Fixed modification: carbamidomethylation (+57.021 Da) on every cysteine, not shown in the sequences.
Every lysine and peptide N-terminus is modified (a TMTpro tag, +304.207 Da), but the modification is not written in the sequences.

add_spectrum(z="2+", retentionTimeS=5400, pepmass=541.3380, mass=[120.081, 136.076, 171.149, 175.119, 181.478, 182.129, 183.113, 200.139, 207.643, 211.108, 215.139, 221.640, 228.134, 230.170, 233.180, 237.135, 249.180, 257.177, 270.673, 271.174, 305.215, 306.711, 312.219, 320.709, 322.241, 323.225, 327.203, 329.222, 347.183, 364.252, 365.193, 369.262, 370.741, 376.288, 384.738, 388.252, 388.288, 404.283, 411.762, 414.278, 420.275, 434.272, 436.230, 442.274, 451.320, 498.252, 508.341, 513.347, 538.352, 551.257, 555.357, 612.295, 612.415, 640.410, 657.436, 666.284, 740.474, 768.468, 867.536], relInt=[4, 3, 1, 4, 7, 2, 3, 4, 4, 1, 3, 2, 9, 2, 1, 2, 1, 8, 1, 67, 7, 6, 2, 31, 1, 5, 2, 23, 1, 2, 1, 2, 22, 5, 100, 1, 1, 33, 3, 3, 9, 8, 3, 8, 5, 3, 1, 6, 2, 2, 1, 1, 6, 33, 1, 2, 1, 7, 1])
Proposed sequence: VHVQVVP - 35%
Marked peaks:
384.738  b4^2+
404.283  b1
640.410  b3
228.134  internal-VQ
434.272  b5^2+
768.468  b4
305.215  intact tag
513.347  a2
612.415  a3
376.288  a1
200.139  internal-VQ-CO
215.139  y2
327.203  internal-VQV
237.135  internal-HV
365.193  internal-HVQ
740.474  a4
867.536  b5

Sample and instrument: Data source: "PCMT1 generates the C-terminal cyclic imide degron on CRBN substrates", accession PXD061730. Species listed for the study: Homo sapiens and Mus musculus. Recorded for this sample: run type: fraction series; material: hippocampus; tmt channels: wild type and Crbn knockout mice (4 each); fraction: 10. Digestion was done with trypsin. Precursors were fragmented using HCD; instrument: Orbitrap Eclipse.